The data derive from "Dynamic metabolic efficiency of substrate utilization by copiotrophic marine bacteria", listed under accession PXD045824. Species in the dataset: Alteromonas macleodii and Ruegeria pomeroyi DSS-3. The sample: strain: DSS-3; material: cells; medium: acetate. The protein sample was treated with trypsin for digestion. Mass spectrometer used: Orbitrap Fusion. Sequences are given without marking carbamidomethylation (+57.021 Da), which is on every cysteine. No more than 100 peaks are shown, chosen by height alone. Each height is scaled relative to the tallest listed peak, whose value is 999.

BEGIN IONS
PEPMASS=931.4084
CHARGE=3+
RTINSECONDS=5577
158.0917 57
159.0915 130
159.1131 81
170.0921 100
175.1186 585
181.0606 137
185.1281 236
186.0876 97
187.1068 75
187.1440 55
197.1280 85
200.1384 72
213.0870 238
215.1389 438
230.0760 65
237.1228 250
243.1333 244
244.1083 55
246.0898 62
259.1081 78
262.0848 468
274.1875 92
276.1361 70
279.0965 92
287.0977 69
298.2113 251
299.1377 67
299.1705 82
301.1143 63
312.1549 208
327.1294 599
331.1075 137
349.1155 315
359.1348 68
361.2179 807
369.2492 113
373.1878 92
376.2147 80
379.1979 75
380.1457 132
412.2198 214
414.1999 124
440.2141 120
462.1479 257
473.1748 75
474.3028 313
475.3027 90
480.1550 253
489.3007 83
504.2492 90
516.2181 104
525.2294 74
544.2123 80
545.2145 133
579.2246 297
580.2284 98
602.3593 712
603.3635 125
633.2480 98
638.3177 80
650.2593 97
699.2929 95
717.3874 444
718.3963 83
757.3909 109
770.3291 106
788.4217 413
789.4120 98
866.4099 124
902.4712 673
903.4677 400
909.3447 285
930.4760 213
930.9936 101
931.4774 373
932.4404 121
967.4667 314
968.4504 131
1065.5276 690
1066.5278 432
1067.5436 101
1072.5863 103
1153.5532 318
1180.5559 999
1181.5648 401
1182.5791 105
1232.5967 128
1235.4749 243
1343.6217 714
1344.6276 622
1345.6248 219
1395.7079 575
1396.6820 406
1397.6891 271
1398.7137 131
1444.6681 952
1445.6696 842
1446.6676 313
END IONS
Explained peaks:
158.0917: y1-NH3
159.1131: internal SV-CO
175.1186: y1
186.0876: internal NA
187.1068: internal SV
187.1440: internal IT-CO
197.1280: internal IT-H2O
213.0870: internal DP
215.1389: internal IT
230.0760: internal DN
262.0848: b2
274.1875: y2
279.0965: internal YD
301.1143: internal NAD
327.1294: internal PDN
331.1075: b3-H2O
349.1155: b3
361.2179: y3
380.1457: internal TYD
440.2141: internal PDNI
462.1479: b4-H2O
474.3028: y4
475.3027: y4 isotope
480.1550: b4
579.2246: b5
580.2284: b5 isotope
602.3593: y5
603.3635: y5 isotope
650.2593: b6
717.3874: y6
718.3963: y6 isotope
788.4217: y7
902.4712: y8
903.4677: y8 isotope
909.3447: b9
1065.5276: y9
1066.5278: y9 isotope
1180.5559: y10
1181.5648: y10 isotope
1235.4749: b12
1343.6217: y11
1344.6276: y11 isotope
1345.6248: y11 2nd isotope
1444.6681: y12
1445.6696: y12 isotope
1446.6676: y12 2nd isotope
Top candidate: NM(ox)SMVASGDPDNITYDYNADQISVR
Confidence: confident
Could also be: -
Modifications: oxidation on M2; Calculated mass: 2791.2065 Da; Precursor error: -1.1 ppm; Matched intensity: 67%; Backbone bonds with an ion: 19 of 24